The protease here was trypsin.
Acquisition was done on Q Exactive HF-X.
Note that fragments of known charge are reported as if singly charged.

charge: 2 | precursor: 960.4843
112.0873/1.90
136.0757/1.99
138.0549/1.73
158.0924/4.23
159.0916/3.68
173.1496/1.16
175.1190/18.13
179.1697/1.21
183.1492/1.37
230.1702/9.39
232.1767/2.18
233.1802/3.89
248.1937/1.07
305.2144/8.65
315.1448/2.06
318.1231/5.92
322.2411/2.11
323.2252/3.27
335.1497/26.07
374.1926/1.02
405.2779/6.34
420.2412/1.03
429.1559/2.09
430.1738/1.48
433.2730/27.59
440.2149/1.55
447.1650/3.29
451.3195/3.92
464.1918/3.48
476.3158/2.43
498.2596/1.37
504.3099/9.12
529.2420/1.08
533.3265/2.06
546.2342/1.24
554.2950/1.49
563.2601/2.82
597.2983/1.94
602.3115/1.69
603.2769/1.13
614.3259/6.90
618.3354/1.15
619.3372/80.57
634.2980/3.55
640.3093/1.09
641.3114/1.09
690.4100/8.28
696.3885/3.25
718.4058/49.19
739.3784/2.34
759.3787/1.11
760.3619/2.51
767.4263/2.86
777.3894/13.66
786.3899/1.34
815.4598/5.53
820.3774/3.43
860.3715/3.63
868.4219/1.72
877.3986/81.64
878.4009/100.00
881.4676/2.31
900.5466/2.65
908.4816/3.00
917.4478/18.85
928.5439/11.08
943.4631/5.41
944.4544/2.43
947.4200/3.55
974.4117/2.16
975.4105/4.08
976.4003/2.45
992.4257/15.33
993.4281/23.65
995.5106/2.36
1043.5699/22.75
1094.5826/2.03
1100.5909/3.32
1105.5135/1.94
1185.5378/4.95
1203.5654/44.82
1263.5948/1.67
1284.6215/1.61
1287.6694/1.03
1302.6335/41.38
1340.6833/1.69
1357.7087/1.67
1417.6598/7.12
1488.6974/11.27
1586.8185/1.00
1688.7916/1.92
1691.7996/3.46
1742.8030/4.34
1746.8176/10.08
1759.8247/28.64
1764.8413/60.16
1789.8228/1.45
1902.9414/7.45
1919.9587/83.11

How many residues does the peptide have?
14 residues.

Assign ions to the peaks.
- 112.0873: R-NH3 immonium
- 158.0924: y1-NH3+
- 159.0916: W immonium
- 175.1190: y1+
- 305.2144: tag ion
- 315.1448: int GWA
- 318.1231: y2-NH3+
- 335.1497: y2+
- 405.2779: a1+
- 430.1738: int N[Deamidated]GWA
- 433.2730: b1+
- 447.1650: y3-NH3+
- 464.1918: y3+
- 476.3158: a2+
- 504.3099: b2+
- 546.2342: y4-NH3+
- 563.2601: y4+
- 602.3115: b3-NH3+
- 619.3372: b3+
- 634.2980: y5+
- 640.3093: int PIN[Deamidated]GWA
- 690.4100: a4+
- 718.4058: b4+
- 815.4598: b5+
- 820.3774: y6+
- 860.3715: y7-NH3+
- 877.3986: y7+
- 900.5466: a6+
- 928.5439: b6+
- 974.4117: y8-H2O+
- 992.4257: y8+
- 1043.5699: b7+
- 1100.5909: b8+
- 1105.5135: y9+
- 1185.5378: y10-NH3+
- 1340.6833: b10-NH3+
- 1357.7087: b10+
- 1919.9587: prec+

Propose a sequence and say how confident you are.
[TMTpro]-QADVPIN[Deamidated]GWAVEC[Carbamidomethyl]R
P(correct): 99%

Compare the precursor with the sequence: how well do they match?
With a calculated m/z of 960.4839, the error comes to +0.4 ppm.

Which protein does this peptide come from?
Propionyl-CoA carboxylase alpha chain, mitochondrial-like (LOC103048540, A0A9F2R0H1), residues 405 to 418.

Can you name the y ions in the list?
y1, y2, y3, y4, y5, y6, y7, y8 and y9.

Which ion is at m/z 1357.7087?
m/z 1357.7087 is b10+: the first 10 residues (QADVPINGWA), charge 1+.